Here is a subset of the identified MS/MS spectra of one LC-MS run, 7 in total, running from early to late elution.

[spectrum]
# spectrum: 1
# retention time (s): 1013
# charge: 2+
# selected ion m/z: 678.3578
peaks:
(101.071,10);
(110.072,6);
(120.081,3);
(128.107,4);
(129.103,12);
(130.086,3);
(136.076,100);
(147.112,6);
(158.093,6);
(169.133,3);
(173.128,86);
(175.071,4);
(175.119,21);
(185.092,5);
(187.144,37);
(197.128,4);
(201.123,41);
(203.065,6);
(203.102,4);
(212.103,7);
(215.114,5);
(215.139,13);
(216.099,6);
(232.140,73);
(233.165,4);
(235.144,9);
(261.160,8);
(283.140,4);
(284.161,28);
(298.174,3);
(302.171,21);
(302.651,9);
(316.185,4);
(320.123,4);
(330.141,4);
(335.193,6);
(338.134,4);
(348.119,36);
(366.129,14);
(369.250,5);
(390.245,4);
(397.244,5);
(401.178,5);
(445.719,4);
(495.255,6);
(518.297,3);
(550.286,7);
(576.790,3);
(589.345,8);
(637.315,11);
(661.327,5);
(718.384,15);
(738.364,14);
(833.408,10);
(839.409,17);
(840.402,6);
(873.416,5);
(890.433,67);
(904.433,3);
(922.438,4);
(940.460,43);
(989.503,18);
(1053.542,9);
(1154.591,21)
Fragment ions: 147.112 -> y1 +K, 335.193 -> y3 +ST, 550.286 -> y5 +SQ, 637.315 -> y6 +S, 738.364 -> y7 +T, 839.409 -> y8 +T, 940.460 -> y9 +T, 1053.542 -> y10 +I, 1154.591 -> y11 +T, 201.123 -> b2 +TV, 302.171 -> b3 +T, 129.103 -> y1-H2O, 130.086 -> y1-NH3, 922.438 -> y9-H2O, 284.161 -> b3-H2O, 397.244 -> b4-H2O, 173.128 -> a2, 298.174 -> int TIT-H2O, 316.185 -> int TIT, 101.071 -> imm Q
Candidate: TVTITTTSSQSTK selected as M+1
Certainty: confident
Mods: none | Formula: C55H99N15O24 | Cleavages seen: 9 of 12

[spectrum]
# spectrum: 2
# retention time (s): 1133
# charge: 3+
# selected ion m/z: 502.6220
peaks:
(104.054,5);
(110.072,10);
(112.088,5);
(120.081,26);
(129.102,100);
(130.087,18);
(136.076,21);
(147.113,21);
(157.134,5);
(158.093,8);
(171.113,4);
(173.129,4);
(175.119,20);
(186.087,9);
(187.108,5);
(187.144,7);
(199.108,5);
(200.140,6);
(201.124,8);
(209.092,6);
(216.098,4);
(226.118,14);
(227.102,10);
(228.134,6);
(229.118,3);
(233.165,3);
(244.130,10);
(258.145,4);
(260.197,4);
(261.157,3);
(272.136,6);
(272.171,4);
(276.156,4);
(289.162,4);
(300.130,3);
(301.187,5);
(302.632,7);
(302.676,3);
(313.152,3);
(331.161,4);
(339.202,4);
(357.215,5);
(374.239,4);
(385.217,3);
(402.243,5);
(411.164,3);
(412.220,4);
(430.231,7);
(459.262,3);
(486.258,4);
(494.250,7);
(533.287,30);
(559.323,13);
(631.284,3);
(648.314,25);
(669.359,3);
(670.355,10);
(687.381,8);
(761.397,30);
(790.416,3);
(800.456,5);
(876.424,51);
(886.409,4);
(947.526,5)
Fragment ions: 147.113 -> y1 +K, 260.197 -> y2 +I, 374.239 -> y3 +N, 559.323 -> y5 +GQ, 687.381 -> y6 +Q, 800.456 -> y7 +L, 947.526 -> y8 +F, 331.161 -> b3 +KSD, 459.262 -> b4 +K, 129.102 -> y1-H2O, 130.087 -> y1-NH3, 357.215 -> y3-NH3, 670.355 -> y6-NH3, 199.108 -> b2-NH3, 313.152 -> b3-H2O, 300.130 -> int GQN, 430.231 -> int SDKV, 120.081 -> imm F
Candidate: KSDKVFLQGQNIK selected as M+1
Certainty: confident
Mods: none | Formula: C67H113N19O20 | Cleavages seen: 9 of 12

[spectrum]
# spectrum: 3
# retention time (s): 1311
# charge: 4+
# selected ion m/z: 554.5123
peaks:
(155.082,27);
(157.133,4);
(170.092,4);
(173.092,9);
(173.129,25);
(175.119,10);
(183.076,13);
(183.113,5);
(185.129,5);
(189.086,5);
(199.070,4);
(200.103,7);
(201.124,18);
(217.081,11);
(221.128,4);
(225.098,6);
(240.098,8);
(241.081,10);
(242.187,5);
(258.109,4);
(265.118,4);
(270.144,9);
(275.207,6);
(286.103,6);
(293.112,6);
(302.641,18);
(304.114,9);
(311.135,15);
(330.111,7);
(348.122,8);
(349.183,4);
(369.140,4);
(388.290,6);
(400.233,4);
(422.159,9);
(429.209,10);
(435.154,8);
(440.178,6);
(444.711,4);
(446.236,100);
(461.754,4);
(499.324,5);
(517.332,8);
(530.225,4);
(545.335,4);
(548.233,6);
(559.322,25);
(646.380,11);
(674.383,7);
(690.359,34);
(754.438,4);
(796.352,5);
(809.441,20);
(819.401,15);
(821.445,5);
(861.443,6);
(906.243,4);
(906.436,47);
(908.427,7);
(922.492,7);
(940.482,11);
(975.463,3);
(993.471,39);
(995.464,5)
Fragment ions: 275.207 -> y2 +KK, 388.290 -> y3 +L, 517.332 -> y4 +E, 646.380 -> y5 +E, 809.441 -> y6 +Y, 940.482 -> y7 +M, 499.324 -> y4-H2O, 183.076 -> b2-H2O, 311.135 -> b3-H2O, 440.178 -> b4-H2O, 995.464 -> b9-H2O, 173.092 -> a2
Candidate: EAQEQANKNEMMYEELKK selected as M+2
Certainty: fairly confident
Mods: none | Formula: C92H149N25O34S2 | Cleavages seen: 6 of 17

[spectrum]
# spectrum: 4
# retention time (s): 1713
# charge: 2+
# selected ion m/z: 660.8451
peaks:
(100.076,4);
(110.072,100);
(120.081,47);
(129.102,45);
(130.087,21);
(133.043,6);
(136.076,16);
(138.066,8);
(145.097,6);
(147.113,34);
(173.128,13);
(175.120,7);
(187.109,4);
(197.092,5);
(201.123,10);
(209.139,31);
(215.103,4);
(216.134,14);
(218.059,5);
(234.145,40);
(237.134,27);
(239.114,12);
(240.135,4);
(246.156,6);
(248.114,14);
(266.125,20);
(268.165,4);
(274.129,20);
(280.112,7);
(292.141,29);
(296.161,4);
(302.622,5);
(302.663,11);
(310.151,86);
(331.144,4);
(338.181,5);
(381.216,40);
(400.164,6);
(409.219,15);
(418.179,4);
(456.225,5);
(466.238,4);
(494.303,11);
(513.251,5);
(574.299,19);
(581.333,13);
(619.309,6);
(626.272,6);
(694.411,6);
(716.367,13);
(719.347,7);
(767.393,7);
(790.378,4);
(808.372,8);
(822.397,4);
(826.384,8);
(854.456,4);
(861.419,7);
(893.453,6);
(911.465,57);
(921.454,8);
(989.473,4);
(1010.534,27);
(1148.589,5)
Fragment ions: 147.113 -> y1 +K, 234.145 -> y2 +S, 381.216 -> y3 +F, 494.303 -> y4 +L, 581.333 -> y5 +S, 694.411 -> y6 +L, 854.456 -> y7 +C[Carbamidomethyl], 911.465 -> y8 +G, 1010.534 -> y9 +V, 574.299 -> y10++ +H, 310.151 -> b3 +ATH, 409.219 -> b4 +V, 466.238 -> b5 +G, 626.272 -> b6 +C[Carbamidomethyl], 826.384 -> b8 +LS, 129.102 -> y1-H2O, 130.087 -> y1-NH3, 216.134 -> y2-H2O, 893.453 -> y8-H2O, 292.141 -> b3-H2O, 808.372 -> b8-H2O, 921.454 -> b9-H2O, 145.097 -> a2, 173.128 -> int LS-CO, 201.123 -> int LS, 209.139 -> int HV-CO, 218.059 -> int GC[Carbamidomethyl], 237.134 -> int HV, 239.114 -> int TH, 331.144 -> int GC[Carbamidomethyl]L, 338.181 -> int THV, 110.072 -> imm H, 120.081 -> imm F, 133.043 -> imm C(cam)
Candidate: ATHVGC[Carbamidomethyl]LSLFSK selected as M+1
Certainty: confident
Mods: carbamidomethylation on C6 | Formula: C58H94N16O17S | Cleavages seen: 10 of 11

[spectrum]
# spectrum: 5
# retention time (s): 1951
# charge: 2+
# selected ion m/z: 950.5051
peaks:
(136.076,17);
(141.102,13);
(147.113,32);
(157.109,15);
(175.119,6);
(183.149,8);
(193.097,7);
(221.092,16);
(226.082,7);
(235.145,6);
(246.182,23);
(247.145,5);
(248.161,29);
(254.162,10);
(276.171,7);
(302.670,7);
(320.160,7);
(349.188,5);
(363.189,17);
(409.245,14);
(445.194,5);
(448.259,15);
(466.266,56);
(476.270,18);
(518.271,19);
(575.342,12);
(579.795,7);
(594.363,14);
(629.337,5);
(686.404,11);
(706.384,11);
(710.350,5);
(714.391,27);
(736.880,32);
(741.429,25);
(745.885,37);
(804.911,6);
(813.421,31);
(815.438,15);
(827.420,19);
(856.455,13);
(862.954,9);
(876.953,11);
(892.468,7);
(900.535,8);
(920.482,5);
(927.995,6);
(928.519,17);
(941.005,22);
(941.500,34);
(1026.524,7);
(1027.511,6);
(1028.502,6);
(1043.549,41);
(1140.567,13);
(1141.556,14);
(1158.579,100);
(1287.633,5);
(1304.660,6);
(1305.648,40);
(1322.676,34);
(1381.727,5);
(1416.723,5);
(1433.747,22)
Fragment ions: 147.113 -> y1 +K, 246.182 -> y2 +V, 409.245 -> y3 +Y, 466.266 -> y4 +G, 594.363 -> y5 +K, 741.429 -> y6 +F, 856.455 -> y7 +D, 1381.727 -> y12, 254.162 -> b2 +RP, 518.271 -> b4 +YT, 714.391 -> b6 +PV, 815.438 -> b7 +T, 928.519 -> b8 +L, 1043.549 -> b9 +D, 1158.579 -> b10 +D, 579.795 -> b10++, 1305.648 -> b11 +F, 1433.747 -> b12 +K, 745.885 -> b13++ +G, 827.420 -> b14++ +Y, 876.953 -> b15++ +V, 862.954 -> y15-H2O++, 1026.524 -> b9-NH3, 1140.567 -> b10-H2O, 1141.556 -> b10-NH3, 1287.633 -> b11-H2O, 1416.723 -> b12-NH3, 736.880 -> b13-H2O++, 900.535 -> a8, 941.005 -> p-H2O++, 941.500 -> p-NH3++, 193.097 -> int GY-CO, 221.092 -> int GY, 276.171 -> int FK, 320.160 -> int GYV, 349.188 -> int KGY, 445.194 -> int TLDD, 136.076 -> imm Y
Candidate: RPYTPVTLDDFKGYVK selected as M+1
Certainty: confident
Mods: none | Formula: C89H135N21O25 | Cleavages seen: 12 of 15

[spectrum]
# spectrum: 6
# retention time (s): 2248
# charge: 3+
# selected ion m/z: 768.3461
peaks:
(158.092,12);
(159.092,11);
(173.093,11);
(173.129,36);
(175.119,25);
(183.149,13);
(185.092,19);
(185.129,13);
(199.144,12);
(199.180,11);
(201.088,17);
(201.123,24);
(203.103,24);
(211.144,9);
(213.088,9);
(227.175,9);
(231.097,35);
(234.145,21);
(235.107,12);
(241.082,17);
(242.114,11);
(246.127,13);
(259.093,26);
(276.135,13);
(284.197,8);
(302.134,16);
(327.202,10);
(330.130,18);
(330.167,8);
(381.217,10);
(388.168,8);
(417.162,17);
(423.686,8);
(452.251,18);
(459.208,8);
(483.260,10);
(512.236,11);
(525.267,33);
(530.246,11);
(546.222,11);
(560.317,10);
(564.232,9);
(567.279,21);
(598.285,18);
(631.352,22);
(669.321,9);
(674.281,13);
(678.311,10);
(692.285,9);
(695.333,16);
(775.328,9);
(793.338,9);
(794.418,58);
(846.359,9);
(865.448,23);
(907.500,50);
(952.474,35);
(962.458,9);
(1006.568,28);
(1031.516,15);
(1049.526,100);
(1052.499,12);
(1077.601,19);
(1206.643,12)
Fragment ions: 234.145 -> y2 +SK, 381.217 -> y3 +F, 452.251 -> y4 +A, 567.279 -> y5 +D, 695.333 -> y6 +Q, 865.448 -> y8 +GL, 952.474 -> y9 +S, 1049.526 -> y10 +P, 525.267 -> y10++, 231.097 -> b2 +TE, 302.134 -> b3 +A, 417.162 -> b4 +D, 564.232 -> b5 +F, 692.285 -> b6 +Q, 793.338 -> b7 +T, 678.311 -> y6-NH3, 1031.516 -> y10-H2O, 213.088 -> b2-H2O, 546.222 -> b5-H2O, 674.281 -> b6-H2O, 775.328 -> b7-H2O, 846.359 -> b8-H2O, 203.103 -> a2, 173.093 -> int TA, 185.092 -> int PS, 201.088 -> int EA, 235.107 -> int FS, 241.082 -> int EE-H2O, 242.114 -> int PSG, 259.093 -> int EE, 276.135 -> int FQ, 330.130 -> int AEE, 483.260 -> int PSGLQ, 598.285 -> int PSGLQD
Candidate: TEADFQTAEEMPSGLQDAFSK selected as M+1
Certainty: confident
Mods: none | Formula: C98H148N24O38S | Cleavages seen: 14 of 20

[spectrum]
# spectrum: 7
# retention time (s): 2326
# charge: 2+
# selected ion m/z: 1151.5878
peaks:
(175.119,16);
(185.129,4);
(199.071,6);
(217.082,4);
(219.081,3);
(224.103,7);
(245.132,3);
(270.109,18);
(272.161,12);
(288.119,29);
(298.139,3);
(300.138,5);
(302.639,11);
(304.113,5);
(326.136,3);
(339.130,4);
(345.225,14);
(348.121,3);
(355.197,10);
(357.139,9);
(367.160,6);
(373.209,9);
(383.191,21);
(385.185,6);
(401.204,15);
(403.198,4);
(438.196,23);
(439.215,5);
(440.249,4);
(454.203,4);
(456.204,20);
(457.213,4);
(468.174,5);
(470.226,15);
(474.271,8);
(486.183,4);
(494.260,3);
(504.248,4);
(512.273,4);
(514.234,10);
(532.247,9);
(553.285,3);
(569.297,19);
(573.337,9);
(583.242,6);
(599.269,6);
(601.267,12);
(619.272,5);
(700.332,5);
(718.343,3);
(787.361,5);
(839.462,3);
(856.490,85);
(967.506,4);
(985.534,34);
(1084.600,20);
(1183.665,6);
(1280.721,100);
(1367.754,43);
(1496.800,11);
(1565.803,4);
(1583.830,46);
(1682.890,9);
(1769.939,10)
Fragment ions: 175.119 -> y1 +R, 345.225 -> y3 +AV, 474.271 -> y4 +E, 573.337 -> y5 +V, 856.490 -> y8 +PSV, 985.534 -> y9 +E, 1084.600 -> y10 +V, 1183.665 -> y11 +V, 1280.721 -> y12 +P, 1367.754 -> y13 +S, 1496.800 -> y14 +E, 1583.830 -> y15 +S, 1682.890 -> y16 +V, 1769.939 -> y17 +S, 217.082 -> b2 +ES, 288.119 -> b3 +A, 401.204 -> b4 +L, 532.247 -> b5 +M, 619.272 -> b6 +S, 718.343 -> b7 +V, 839.462 -> y8-NH3, 199.071 -> b2-H2O, 270.109 -> b3-H2O, 383.191 -> b4-H2O, 514.234 -> b5-H2O, 601.267 -> b6-H2O, 700.332 -> b7-H2O, 787.361 -> b8-H2O, 373.209 -> a4, 504.248 -> a5, 185.129 -> int AL, 219.081 -> int MS, 245.132 -> int LM, 272.161 -> int SAL, 304.113 -> int SES, 512.273 -> int PSVVE
Candidate: ESALMSVSESPVVEPSVVEAVR selected as M+1
Certainty: confident
Mods: none | Formula: C98H165N25O36S | Cleavages seen: 17 of 21

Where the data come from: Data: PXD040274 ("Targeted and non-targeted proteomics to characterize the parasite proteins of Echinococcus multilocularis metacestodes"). Sample: Echinococcus multilocularis. Digested with trypsin. MS2 fragmentation method: HCD.